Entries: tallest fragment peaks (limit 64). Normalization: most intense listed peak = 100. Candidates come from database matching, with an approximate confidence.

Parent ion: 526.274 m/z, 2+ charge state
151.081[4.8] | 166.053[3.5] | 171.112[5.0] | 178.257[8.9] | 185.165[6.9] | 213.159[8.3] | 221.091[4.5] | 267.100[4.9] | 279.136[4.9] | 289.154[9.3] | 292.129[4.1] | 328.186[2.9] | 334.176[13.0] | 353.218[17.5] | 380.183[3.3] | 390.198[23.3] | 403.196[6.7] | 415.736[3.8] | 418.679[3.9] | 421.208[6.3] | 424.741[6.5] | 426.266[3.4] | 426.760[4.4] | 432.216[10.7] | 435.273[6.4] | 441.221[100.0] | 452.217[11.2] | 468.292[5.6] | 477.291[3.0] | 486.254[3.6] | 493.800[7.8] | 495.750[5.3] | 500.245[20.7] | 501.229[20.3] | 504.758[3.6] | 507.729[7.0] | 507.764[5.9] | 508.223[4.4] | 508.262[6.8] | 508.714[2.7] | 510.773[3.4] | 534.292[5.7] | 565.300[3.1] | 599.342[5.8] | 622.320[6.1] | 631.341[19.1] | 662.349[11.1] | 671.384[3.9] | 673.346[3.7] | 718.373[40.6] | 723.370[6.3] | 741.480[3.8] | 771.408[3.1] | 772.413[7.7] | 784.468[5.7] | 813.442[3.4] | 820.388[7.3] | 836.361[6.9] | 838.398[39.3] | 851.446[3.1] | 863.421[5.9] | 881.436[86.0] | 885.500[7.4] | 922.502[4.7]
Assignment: AVYSIQNEK (99%)
Mods: none | Elemental formula: C46H74N12O16 | Monoisotopic mass: 1050.5346 Da | Source protein: Phospholipid scramblase 4 (PLSCR4, Q9NRQ2) | Organism: Homo sapiens | Order not fixed by the main ion series: A1-V2, N7-K9
Explained peaks: 390.198 = y3, 631.341 = y5, 718.373 = y6, 881.436 = y7, 441.221 = y7 2+, 171.112 = b2, 334.176 = b3, 421.208 = b4, 534.292 = b5, 662.349 = b6, 500.245 = y4-H2O, 501.229 = y4-NH3, 863.421 = y7-H2O, 432.216 = y7-H2O 2+, 403.196 = b4-H2O

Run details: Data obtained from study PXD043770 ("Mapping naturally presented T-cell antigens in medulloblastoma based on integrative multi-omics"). The sample was sourced from Homo sapiens. The sample: material: brain tumor tissue; clinical group: medulloblastoma; extract: HLA class I immunoprecipitation (W6/32). These peptides were analyzed without prior protease digestion. Mass spectrometer: Orbitrap Fusion Lumos. Fragmentation method: CID.